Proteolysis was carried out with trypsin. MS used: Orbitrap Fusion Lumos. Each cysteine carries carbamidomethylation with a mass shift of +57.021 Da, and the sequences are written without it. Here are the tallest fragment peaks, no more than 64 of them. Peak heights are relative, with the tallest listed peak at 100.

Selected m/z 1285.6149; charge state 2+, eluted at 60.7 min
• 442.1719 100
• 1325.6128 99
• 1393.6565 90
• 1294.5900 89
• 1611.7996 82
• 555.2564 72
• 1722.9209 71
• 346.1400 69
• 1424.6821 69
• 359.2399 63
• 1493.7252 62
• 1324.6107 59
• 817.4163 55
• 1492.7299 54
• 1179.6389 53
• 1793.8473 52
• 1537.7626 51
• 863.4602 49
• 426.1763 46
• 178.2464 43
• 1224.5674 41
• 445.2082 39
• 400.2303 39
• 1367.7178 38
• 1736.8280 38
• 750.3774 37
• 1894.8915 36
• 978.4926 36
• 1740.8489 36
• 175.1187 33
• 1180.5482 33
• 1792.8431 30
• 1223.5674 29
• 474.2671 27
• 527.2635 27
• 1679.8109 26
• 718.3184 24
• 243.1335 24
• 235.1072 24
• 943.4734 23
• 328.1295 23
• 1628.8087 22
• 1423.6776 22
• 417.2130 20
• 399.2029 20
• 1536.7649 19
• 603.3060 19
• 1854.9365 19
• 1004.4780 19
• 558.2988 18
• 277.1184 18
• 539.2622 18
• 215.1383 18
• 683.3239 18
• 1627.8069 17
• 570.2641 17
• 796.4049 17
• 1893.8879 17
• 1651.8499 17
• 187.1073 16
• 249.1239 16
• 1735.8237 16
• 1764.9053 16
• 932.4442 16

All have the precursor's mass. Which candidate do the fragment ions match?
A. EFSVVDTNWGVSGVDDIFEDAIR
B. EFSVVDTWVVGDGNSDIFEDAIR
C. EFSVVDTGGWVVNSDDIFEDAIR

C (EFSVVDTGGWVVNSDDIFEDAIR). Matches among the b and y ions: 11 for A, 10 for B and 15 for C.

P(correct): 90%
Assignments: 175.1187: y1 | 249.1239: a2 | 277.1184: b2 | 346.1400: b3-H2O | 359.2399: y3 | 445.2082: b4-H2O | 474.2671: y4 | 603.3060: y5 | 750.3774: y6 | 863.4602: y7 | 978.4926: y8 | 1180.5482: y10 | 1294.5900: y11 | 1393.6565: y12 | 1492.7299: y13 | 1493.7252: y13 M+1 | 1735.8237: y15 | 1792.8431: y16 | 1793.8473: y16 M+1 | 1893.8879: y17 | 1894.8915: y17 M+1